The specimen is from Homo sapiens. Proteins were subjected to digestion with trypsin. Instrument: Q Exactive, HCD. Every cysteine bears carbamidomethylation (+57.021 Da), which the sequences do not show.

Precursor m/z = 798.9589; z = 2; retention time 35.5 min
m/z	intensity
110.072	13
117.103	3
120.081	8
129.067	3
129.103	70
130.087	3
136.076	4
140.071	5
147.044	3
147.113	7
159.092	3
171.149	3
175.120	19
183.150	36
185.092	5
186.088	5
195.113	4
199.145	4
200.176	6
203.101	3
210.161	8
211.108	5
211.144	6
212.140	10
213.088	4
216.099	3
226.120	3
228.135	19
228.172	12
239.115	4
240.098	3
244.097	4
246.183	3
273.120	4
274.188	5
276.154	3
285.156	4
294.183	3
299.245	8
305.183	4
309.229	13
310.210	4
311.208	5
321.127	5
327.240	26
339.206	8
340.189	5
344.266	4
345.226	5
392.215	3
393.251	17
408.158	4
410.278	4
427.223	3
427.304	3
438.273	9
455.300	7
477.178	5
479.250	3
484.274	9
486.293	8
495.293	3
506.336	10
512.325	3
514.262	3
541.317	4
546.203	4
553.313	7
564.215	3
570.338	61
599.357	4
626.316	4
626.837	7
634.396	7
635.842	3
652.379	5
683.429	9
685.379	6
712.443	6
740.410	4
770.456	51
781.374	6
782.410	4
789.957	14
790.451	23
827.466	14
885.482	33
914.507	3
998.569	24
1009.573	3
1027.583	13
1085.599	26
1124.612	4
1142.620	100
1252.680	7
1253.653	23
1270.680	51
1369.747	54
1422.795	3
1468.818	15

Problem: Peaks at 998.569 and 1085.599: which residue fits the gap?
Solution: Gap of 87.030 observed, consistent with residue mass 87.032 for serine (S).

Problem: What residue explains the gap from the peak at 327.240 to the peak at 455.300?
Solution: Difference 128.060, in line with glutamine (Q) (residue mass 128.059).

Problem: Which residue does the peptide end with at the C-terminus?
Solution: Residue: arginine (R).

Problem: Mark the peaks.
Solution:
  175.120 y1 +R
  274.188 y2 +V
  345.226 y3 +A
  570.338 y5 +PQ
  683.429 y6 +L
  770.456 y7 +S
  885.482 y8 +D
  998.569 y9 +L
  1085.599 y10 +S
  1142.620 y11 +G
  1270.680 y12 +Q
  635.842 y12++
  1369.747 y13 +V
  685.379 y13++
  1468.818 y14 +V
  228.172 b2 +KV
  327.240 b3 +V
  455.300 b4 +Q
  512.325 b5 +G
  599.357 b6 +S
  712.443 b7 +L
  827.466 b8 +D
  1027.583 b10 +SL
  1422.795 b14
  553.313 y5-NH3
  1253.653 y12-NH3
  210.161 b2-H2O
  211.144 b2-NH3
  309.229 b3-H2O
  310.210 b3-NH3
  438.273 b4-NH3
  495.293 b5-NH3
  1009.573 b10-H2O
  200.176 a2
  299.245 a3
  427.304 a4
  789.957 p-H2O++
  790.451 p-NH3++
  171.149 int VV-CO
  186.088 int QG
  199.145 int VV
  226.120 int PQ
  228.135 int VQ
  273.120 int QGS
  285.156 int VQG
  339.206 int LPQ

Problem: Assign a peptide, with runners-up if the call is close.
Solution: KVVQGSLDSLPQAVR (confident)

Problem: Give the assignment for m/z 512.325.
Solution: Identity of m/z 512.325: b5 - the first 5 residues (KVVQG), charge 1+.